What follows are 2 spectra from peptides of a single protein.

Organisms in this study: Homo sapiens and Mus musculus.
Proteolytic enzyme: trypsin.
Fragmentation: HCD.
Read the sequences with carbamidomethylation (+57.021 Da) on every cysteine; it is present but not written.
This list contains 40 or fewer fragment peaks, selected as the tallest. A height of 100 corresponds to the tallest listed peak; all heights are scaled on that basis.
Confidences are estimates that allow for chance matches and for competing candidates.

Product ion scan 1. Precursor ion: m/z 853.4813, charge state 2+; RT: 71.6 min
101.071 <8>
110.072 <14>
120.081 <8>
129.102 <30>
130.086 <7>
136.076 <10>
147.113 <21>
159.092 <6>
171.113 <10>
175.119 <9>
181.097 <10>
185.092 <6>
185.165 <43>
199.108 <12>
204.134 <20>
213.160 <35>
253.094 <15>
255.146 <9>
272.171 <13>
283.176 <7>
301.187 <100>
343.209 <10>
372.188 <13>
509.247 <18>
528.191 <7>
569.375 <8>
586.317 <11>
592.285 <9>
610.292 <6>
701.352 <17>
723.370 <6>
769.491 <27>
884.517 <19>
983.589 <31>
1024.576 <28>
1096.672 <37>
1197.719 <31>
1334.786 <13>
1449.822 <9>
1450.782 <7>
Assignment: KQDHTIVDTVLLAPR - very high, 99%
Assignments: 175.119: y(1)+, 272.171: y(2)+, 343.209: y(3)+, 569.375: y(5)+, 769.491: y(7)+, 884.517: y(8)+, 983.589: y(9)+, 1096.672: y(10)+, 1197.719: y(11)+, 1334.786: y(12)+, 372.188: b(3)+, 509.247: b(4)+, 610.292: b(5)+, 255.146: y(2)-NH3+, 592.285: b(5)-H2O+, 185.165: internal-IV-CO, 213.160: internal-IV, 253.094: internal-DH, 101.071: imm. Q, 110.072: imm. H

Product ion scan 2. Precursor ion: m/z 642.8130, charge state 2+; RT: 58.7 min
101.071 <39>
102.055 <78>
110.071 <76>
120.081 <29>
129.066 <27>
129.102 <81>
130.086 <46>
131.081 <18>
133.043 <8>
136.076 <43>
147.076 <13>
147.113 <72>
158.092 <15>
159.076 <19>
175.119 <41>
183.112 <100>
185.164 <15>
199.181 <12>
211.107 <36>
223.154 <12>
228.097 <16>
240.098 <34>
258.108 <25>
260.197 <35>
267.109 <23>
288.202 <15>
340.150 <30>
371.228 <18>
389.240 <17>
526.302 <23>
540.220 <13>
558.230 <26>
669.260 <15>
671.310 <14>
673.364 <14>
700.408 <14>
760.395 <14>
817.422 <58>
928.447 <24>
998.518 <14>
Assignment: [Gln->pyro-Glu]-QVEQGSFHELK - very high, 99%
Assignments: 147.113: y(1)+, 260.197: y(2)+, 389.240: y(3)+, 526.302: y(4)+, 673.364: y(5)+, 760.395: y(6)+, 817.422: y(7)+, 211.107: b(2)+, 340.150: b(3)+, 129.102: y(1)-H2O+, 130.086: y(1)-NH3+, 371.228: y(3)-H2O+, 928.447: y(8)-NH3+, 183.112: a(2)+, 240.098: internal-EQ-H2O, 258.108: internal-EQ, 267.109: internal-HE, 101.071: imm. Q, 102.055: imm. E, 110.071: imm. H, 120.081: imm. F

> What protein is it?
Integrin beta-4 (Itgb4, A2A863, Mus musculus).